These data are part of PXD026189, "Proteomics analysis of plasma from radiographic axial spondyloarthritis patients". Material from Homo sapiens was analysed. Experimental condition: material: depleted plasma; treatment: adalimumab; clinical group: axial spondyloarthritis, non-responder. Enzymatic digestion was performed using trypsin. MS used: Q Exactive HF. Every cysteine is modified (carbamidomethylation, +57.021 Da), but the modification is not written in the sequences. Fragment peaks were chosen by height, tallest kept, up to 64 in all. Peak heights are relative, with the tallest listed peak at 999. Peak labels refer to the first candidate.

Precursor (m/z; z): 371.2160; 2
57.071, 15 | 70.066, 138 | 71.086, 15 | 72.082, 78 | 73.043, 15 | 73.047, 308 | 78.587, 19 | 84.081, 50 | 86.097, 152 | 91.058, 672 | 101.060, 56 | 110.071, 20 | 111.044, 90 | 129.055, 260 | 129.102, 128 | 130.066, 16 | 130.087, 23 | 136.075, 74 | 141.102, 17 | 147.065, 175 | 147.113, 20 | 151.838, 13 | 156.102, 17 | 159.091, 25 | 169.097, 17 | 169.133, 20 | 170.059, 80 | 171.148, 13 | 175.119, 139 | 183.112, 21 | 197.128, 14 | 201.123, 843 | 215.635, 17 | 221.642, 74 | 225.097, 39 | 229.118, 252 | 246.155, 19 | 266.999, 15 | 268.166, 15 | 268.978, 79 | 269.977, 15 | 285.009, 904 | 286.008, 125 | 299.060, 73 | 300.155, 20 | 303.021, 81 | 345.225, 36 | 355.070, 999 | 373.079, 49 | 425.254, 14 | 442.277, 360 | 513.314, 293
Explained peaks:
175.119	y1
246.155	y2
345.225	y3
442.277	y4
221.642	y4(2+)
513.314	y5
229.118	b2
300.155	b3
425.254	y4-NH3
201.123	a2
268.166	APV internal
70.066	imm(P)
72.082	imm(V)
86.097	imm(L/I)
Leading candidate: DIAPVAR
P(correct): 95%
Could also be: none found
Modified residues: none | Precursor mass error: -0.9 ppm | Explained intensity: 35% | Bonds covered: 5 of 6 | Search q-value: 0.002 | Measured neutral mass: 740.417 Da | Cleavage: one end was not made by the enzyme | Residues the ladder does not order: D1-I2